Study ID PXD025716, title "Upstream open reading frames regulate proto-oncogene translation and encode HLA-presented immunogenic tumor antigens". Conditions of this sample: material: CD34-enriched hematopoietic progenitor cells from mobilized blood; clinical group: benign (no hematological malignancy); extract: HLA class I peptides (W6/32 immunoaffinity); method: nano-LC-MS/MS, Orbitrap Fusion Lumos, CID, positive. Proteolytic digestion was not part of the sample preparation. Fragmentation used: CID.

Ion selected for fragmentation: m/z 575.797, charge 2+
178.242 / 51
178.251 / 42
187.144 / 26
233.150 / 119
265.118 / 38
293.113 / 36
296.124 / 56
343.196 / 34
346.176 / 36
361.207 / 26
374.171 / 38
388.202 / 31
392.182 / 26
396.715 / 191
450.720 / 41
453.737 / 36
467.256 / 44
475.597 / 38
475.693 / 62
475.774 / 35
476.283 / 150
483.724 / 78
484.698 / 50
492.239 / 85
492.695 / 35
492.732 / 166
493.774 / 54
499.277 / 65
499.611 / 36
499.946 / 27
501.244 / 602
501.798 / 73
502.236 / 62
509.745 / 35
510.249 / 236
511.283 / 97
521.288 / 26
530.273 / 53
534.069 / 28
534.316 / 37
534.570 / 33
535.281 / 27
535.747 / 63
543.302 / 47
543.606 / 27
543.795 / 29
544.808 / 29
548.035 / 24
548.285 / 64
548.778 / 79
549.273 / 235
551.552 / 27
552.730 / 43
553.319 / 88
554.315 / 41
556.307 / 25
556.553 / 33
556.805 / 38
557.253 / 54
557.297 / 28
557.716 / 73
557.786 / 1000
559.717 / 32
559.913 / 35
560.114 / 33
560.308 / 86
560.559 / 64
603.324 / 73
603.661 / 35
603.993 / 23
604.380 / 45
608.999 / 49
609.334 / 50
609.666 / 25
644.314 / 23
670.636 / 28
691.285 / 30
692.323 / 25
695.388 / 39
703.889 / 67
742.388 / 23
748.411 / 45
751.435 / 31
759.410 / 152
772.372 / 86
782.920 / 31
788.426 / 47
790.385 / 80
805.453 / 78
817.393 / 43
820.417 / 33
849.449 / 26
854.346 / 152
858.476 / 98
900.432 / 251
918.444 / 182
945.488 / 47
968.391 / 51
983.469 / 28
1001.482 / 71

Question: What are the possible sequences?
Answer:
1. EYVRNQQTI, probability 99%

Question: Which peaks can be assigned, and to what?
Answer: 233.150 (y(2)+) | 265.118 (a(2)+) | 293.113 (b(2)+) | 343.196 (y(3)-H2O+) | 361.207 (y(3)+) | 374.171 (b(3)-H2O+) | 392.182 (b(3)+) | 450.720 (b(7)-H2O++) | 501.244 (b(8)-H2O++) | 510.249 (b(8)++) | 530.273 (b(4)-H2O+) | 548.285 (b(4)+) | 644.314 (b(5)-H2O+) | 742.388 (y(6)-NH3+) | 759.410 (y(6)+) | 772.372 (b(6)-H2O+) | 790.385 (b(6)+) | 858.476 (y(7)+) | 900.432 (b(7)-H2O+) | 918.444 (b(7)+) | 1001.482 (b(8)-H2O+)

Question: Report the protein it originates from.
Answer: eIF5-mimic protein 2 (BZW1, Q7L1Q6), residues 243 to 251.

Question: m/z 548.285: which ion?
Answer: The m/z 548.285 peak is b(4)+, meaning the first 4 residues (EYVR), charge 1+.